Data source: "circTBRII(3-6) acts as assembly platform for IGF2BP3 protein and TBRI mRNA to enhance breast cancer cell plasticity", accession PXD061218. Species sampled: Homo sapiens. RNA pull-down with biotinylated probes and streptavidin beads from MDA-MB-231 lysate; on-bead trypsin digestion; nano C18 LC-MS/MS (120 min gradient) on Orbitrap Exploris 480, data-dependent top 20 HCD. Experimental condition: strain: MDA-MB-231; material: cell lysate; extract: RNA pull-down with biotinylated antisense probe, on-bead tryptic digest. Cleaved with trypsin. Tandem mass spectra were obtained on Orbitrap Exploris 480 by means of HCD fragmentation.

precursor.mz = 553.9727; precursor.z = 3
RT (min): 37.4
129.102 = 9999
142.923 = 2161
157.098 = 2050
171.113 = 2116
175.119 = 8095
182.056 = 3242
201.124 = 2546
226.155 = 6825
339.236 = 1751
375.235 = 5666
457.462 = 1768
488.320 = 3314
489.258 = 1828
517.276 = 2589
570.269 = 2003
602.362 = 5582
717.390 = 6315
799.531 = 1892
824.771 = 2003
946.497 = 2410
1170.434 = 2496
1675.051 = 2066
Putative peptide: KLKESQTQDNITVR
Conf.: 90%
Monoisotopic mass: 1658.8951 Da
Mass error: +0.7 ppm
Intensity explained: 40%
Bond coverage: 6 of 13
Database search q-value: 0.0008
Species: Homo sapiens
Neutral mass: 1658.896 Da
Residues whose order the peaks leave open: K1-Q6, T7-Q8, T12-V13
Peak labels: y1 = 175.119; y3 = 375.235; y4 = 488.320; y5 = 602.362; y6 = 717.390; y8 = 946.497